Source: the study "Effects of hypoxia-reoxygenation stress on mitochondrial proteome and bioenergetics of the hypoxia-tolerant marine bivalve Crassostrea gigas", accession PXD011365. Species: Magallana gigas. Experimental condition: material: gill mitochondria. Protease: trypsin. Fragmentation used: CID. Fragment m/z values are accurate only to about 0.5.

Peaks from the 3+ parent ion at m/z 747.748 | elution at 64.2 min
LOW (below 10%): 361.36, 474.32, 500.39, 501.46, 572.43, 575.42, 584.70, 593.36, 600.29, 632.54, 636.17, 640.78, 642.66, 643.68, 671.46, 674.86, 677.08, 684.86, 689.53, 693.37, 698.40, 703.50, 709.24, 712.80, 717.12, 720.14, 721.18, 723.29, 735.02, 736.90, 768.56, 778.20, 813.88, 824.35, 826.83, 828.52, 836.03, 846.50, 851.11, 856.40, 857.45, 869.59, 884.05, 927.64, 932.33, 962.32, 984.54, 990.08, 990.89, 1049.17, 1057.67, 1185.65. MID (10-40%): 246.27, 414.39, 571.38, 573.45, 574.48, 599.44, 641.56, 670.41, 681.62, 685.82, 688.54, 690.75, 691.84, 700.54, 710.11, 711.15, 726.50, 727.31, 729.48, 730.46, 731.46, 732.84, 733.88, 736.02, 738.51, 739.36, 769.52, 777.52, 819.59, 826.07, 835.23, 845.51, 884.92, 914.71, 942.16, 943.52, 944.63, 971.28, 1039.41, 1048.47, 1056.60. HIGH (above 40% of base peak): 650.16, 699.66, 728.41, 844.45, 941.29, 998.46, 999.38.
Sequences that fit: {"N(deam)GKISNIKAEELVVGDVIDVK": "fairly confident"}
PTMs: deamidation on N1
Molecular formula: C98H169N25O34
Calculated mass: 2240.2264 Da
Cleavages seen: 14 of 20
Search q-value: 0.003
Residues whose order the peaks leave open: N1-G2, S5-I7, E10-L12, V14-G15
Fragment annotation: 246.27 y2 +VK, 361.36 y3 +D, 474.32 y4 +I, 573.45 y5 +V, 688.54 y6 +D, 844.45 y8 +VG, 943.52 y9 +V, 693.37 y13(2+), 914.71 y17(2+), 971.28 y18(2+) +I, 690.75 y19(3+) +K, 728.41 b7, 927.64 b9 +KA, 650.16 b12(2+) +EEL, 699.66 b13(2+) +V, 777.52 b15(2+) +VG, 835.23 b16(2+) +D, 941.29 b18(2+) +VI, 998.46 b19(2+) +D, 1048.47 b20(2+) +V, 670.41 y6-H2O, 768.56 b15-H2O(2+), 826.07 b16-H2O(2+), 828.52 a8, 593.36 y11(2+) or b11(2+), 1056.60 y10 or b10, 574.48 y5+i, 671.46 y6-H2O+i, 689.53 y6+i, 845.51 y8+i, 944.63 y9+i